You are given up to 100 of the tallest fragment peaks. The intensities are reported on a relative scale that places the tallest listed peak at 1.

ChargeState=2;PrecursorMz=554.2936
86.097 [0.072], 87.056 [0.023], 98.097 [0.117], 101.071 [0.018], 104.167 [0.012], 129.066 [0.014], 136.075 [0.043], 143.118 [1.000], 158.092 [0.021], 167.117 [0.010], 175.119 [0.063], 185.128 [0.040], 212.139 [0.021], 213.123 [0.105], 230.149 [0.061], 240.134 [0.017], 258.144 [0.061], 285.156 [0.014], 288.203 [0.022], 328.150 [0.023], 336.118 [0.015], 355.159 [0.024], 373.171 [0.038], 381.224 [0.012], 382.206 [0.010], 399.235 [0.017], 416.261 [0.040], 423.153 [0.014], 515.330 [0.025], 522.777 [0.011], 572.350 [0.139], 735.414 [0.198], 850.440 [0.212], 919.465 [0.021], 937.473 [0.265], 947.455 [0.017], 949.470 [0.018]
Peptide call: [Carbamidomethyl]-LSDYGVQLR
Estimated confidence: fair, 80%
Neutral mass: 1106.573 Da
Marked peaks:
- 86.097: Imm-L/I
- 101.071: Imm-Q
- 136.075: Imm-Y
- 143.118: a1
- 158.092: y1-NH3
- 175.119: y1
- 230.149: a2
- 240.134: b2-H2O
- 258.144: b2
- 285.156: internal GVQ
- 288.203: y2
- 336.118: internal DYG
- 355.159: b3-H2O
- 373.171: b3
- 399.235: y3-NH3
- 416.261: y3
- 423.153: internal SDYG
- 515.330: y4
- 572.350: y5
- 735.414: y6
- 850.440: y7
- 919.465: y8-H2O
- 937.473: y8

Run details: Proteins were cut into peptides with trypsin. Dissociation method: HCD.